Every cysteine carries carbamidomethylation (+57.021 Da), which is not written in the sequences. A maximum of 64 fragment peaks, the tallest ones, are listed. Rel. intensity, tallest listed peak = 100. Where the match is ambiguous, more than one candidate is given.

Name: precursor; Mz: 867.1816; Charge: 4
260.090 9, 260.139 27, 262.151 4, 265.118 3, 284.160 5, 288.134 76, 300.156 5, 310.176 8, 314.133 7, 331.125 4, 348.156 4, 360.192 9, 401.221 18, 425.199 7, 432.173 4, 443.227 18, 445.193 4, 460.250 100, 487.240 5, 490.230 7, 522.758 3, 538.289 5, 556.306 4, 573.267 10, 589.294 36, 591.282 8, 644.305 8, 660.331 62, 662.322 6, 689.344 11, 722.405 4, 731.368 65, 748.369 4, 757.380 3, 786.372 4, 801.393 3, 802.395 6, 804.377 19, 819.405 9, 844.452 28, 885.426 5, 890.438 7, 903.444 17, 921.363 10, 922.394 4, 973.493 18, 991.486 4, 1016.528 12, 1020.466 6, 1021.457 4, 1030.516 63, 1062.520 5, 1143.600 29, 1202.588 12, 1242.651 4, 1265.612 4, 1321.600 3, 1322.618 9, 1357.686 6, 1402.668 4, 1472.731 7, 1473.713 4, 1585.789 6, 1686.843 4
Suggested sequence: TWLPYSAATASGDVPVYTLDDVLGELAAEPTSR (0.99)
Elemental formula: C155H237N37O53; Theoretical neutral mass: 3464.6987 Da; Precursor error: -0.4 ppm; Bond coverage: 22 of 32; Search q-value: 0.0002
Matched peaks: {"260.139": "a2", "262.151": "y2", "265.118": "internal-YT", "288.134": "b2", "300.156": "internal-LGE", "331.125": "internal-ASGD", "348.156": "internal-PYS", "360.192": "internal-PVY", "401.221": "b3", "443.227": "y4-NH3", "445.193": "internal-TLDD", "460.250": "y4", "490.230": "internal-PYSAA", "589.294": "y5", "660.331": "y6", "731.368": "y7", "748.369": "b6", "801.393": "b7-H2O", "819.405": "b7", "844.452": "y8", "890.438": "b8", "973.493": "y9", "991.486": "b9", "1030.516": "y10", "1062.520": "b10", "1143.600": "y11", "1202.588": "y23 2+", "1242.651": "y12", "1321.600": "b13", "1357.686": "y13", "1402.668": "b14-H2O", "1472.731": "y14", "1585.789": "y15", "1686.843": "y16"}

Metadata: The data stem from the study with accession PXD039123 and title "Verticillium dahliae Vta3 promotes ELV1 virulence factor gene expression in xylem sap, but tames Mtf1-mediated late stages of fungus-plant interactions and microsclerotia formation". Species: Verticillium dahliae JR2. Digestion of the proteins employed trypsin. The instrument in this experiment was Q Exactive HF. The peak lists were processed by MaxQuant, which moves fragments of known charge to their 1+ m/z.